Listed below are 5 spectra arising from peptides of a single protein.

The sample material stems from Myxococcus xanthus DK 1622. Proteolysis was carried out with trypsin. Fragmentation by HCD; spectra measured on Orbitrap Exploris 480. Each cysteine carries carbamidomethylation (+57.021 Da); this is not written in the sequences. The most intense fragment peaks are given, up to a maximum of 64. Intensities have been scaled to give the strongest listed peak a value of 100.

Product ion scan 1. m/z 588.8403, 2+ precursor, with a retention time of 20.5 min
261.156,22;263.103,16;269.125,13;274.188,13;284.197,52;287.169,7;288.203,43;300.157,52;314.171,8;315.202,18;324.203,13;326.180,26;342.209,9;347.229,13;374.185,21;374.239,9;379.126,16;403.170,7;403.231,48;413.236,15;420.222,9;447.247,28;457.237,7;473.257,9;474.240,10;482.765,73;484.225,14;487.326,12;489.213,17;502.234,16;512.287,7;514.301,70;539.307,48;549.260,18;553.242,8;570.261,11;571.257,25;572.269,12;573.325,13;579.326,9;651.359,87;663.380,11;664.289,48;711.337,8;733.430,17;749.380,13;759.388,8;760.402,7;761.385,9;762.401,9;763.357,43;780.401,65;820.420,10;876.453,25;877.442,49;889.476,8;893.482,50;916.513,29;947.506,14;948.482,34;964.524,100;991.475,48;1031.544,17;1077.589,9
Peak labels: 288.203 (y2 +LR), 514.301 (y4 +PE), 651.359 (y5 +H), 326.180 (y5++), 780.401 (y6 +E), 893.482 (y7 +L), 447.247 (y7++), 964.524 (y8 +A), 482.765 (y8++), 539.307 (y9++ +L), 284.197 (b3 +VLA), 663.380 (b6 +LEH), 889.476 (b8 +PE), 762.401 (y6-H2O), 876.453 (y7-NH3), 947.506 (y8-NH3), 314.171 (internal ALE)
Leading candidate: VLALEHPELR (99%)
Likely also present: AIDLVDEASSR, 2+, precursor 588.30. Ions: 300.157 (b3), 420.222 (y4), 549.260 (y5), 664.289 (y6), 763.357 (y7), 991.475 (y9)

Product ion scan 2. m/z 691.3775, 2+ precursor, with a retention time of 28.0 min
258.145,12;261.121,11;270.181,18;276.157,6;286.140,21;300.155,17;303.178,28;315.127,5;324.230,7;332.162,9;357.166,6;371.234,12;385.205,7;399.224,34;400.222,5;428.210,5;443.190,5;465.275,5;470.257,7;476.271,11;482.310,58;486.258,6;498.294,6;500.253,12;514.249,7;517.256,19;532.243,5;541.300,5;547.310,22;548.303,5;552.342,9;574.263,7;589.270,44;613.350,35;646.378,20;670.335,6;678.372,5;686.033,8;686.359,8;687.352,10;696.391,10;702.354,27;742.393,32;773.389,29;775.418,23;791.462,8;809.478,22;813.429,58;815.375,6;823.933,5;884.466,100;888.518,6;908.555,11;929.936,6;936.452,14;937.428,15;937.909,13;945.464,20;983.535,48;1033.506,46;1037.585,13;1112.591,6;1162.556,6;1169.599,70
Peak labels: 482.310 (y4), 613.350 (y5 +M), 742.393 (y6 +E), 813.429 (y7 +A), 884.466 (y8 +A), 983.535 (y9 +V), 1169.599 (y11 +GE), 270.181 (b3 +VLG), 399.224 (b4 +E), 498.294 (b5 +V), 286.140 (internal GEV), 300.155 (internal LGE)
Leading candidate: VLGEVAAEMPPLR (99%)
Likely also present: EKVEPLLVEPYALGNDQR, 3+, precursor 690.70. Ions: 258.145 (b2), 303.178 (y2), 486.258 (b4), 589.270 (y5), 696.391 (b6), 702.354 (y6), 773.389 (y7), 809.478 (b7), 936.452 (y8), 1033.506 (y9), 1037.585 (b9), 1162.556 (y10)

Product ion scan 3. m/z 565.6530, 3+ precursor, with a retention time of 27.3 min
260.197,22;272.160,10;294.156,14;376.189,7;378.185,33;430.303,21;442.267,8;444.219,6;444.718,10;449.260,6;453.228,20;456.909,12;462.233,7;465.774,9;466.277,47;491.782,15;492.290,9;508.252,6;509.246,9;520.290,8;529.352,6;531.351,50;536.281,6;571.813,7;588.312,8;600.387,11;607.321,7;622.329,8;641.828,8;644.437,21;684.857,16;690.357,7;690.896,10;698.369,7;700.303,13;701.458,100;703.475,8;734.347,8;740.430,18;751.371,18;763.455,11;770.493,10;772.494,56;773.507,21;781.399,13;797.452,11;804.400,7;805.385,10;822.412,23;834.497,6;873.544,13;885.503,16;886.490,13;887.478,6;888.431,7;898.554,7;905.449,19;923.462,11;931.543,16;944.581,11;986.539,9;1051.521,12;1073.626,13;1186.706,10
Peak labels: 260.197 (y2 +LK), 430.303 (y4 +GI), 531.351 (y5 +T), 644.437 (y6 +L), 701.458 (y7 +G), 772.494 (y8 +A), 873.544 (y9 +T), 944.581 (y10 +A), 1073.626 (y11 +E), 1186.706 (y12 +L), 690.896 (y14++ +GH), 740.430 (y15++ +V), 797.452 (y16++ +N), 509.246 (b5), 622.329 (b6 +L), 751.371 (b7 +E), 376.189 (b7++), 822.412 (b8 +A), 923.462 (b9 +T), 462.233 (b9++), 1051.521 (b11 +AG), 734.347 (b7-NH3), 804.400 (b8-H2O), 805.385 (b8-NH3), 905.449 (b9-H2O), 453.228 (b9-H2O++), 272.160 (internal GLT), 294.156 (internal VGH)
Leading candidate: TNVGHLEATAGLTGILK (99%)

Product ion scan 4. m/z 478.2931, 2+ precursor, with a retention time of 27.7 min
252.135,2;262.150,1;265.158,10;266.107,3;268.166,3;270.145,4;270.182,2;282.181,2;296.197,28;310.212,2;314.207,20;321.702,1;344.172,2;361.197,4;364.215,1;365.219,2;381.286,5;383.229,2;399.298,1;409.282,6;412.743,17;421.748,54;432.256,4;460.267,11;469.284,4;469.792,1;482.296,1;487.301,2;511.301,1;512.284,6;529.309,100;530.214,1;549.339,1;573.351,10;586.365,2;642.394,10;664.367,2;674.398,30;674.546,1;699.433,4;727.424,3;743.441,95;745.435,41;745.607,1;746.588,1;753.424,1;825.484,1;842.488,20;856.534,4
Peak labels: 361.197 (y2 +WR), 460.267 (y3 +V), 573.351 (y4 +L), 674.398 (y5 +T), 745.435 (y6 +A), 842.488 (y7 +P), 421.748 (y7++), 282.181 (b3 +LPA), 383.229 (b4 +T), 344.172 (y2-NH3), 727.424 (y6-H2O), 364.215 (y6-H2O++), 412.743 (y7-H2O++), 365.219 (b4-H2O), 469.284 (p-H2O++), 252.135 (internal PAT-H2O), 270.145 (internal PAT), 482.296 (internal PATLV)
Leading candidate: LPATLVWR (90%)
Likely also present: VITIPGLSR, 2+, precursor 478.30. Ions: 262.150 (y2), 314.207 (b3), 432.256 (y4), 529.309 (y5), 642.394 (y6), 743.441 (y7)

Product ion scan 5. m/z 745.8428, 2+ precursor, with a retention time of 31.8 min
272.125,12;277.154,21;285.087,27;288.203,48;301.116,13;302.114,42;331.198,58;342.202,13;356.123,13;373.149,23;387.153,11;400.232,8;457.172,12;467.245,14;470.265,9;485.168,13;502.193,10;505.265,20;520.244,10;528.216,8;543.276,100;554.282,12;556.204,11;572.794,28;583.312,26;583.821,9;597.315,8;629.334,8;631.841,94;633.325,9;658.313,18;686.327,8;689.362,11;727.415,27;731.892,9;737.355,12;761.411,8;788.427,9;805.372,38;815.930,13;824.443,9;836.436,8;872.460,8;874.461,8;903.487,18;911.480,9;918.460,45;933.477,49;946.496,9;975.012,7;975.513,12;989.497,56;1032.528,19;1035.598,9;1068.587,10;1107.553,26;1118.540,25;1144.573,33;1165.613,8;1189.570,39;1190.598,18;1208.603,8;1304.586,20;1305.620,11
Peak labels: 331.198 (y3 +PSK), 543.276 (y5 +PD), 658.313 (y6 +D), 805.372 (y7 +F), 918.460 (y8 +L), 989.497 (y9 +A), 1118.540 (y10 +E), 1189.570 (y11 +A), 1304.586 (y12 +D), 302.114 (b2 +WD), 373.149 (b3 +A), 502.193 (b4 +E), 686.327 (b6 +AL), 272.125 (internal AEA), 387.153 (internal DAEA)
Leading candidate: WDAEALFDPDPSK (99%)

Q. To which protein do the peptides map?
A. Polyketide synthase (MXAN_4528, Q1D3S7).